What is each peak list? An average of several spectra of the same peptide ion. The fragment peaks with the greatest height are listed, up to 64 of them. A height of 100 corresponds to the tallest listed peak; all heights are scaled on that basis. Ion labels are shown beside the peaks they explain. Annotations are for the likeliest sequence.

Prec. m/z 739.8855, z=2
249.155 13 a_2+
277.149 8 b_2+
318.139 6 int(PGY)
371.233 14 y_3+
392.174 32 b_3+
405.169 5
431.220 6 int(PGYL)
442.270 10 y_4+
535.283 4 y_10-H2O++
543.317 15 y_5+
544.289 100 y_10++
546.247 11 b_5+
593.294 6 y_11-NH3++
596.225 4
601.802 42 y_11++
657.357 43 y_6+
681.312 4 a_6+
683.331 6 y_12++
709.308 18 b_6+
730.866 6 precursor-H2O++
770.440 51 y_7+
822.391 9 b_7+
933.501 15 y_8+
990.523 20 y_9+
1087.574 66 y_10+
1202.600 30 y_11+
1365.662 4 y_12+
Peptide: IYDPGYLNTAPVR
ID confidence: very high, 99%
Modified residues: none
Formula: C68H103N17O20
Explained intensity: 98%
Backbone bonds with an ion: 10 of 12
Residues whose order the peaks leave open: P11-R13

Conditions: Species: Zea mays. Which fragmentation method? CID.